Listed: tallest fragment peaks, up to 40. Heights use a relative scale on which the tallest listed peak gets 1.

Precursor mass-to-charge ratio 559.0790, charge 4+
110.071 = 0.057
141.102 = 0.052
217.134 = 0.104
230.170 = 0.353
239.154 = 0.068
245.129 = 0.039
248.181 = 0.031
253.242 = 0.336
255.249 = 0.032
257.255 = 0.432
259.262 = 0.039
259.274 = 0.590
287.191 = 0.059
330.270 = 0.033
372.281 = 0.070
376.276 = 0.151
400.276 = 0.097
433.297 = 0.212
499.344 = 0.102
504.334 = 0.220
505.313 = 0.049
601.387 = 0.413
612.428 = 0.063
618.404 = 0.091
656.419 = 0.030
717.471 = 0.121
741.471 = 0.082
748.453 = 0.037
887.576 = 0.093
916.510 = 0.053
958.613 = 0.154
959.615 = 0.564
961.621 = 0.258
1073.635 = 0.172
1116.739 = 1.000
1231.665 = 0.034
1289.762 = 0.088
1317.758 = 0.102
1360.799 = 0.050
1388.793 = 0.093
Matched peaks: y1 +K[TMT6plex] (376.276), y2 +G (433.297), y3 +A (504.334), y4 +P (601.387), y5 +F (748.453), b4 (958.613), b5 +D (1073.635), b7 +PF (1317.758), b8 +A (1388.793), a1 (330.270), a7 (1289.762), a8 (1360.799), intact tag (230.170)
Peptide call: K[TMT6plex]NEK[TMT6plex]DPFAPFPAGK[TMT6plex] - 75%; [TMT6plex]-KNEK[TMT6plex]DPFAPFPAGK[TMT6plex] - 25%
These differ only in where the modification sits.
Protein: Elongation factor 1-gamma (MGAL_10B038562, A0A8B6FH66); Residues: 261-274; Protein's organism: Mytilus galloprovincialis; Precursor neutral mass: 2232.287 Da

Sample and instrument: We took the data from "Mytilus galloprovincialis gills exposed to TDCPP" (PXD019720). Species: Mytilus galloprovincialis. Sample conditions: run type: fraction series; material: gills; mixed conditions: control, solvent control (acetone) and TDCPP 10 µg/L at 7 and 28 days; extract: high pH reversed-phase peptide fraction; fraction: fraction 6. The proteins underwent trypsin digestion. The mass spectrometer used for acquisition was LTQ Orbitrap Elite.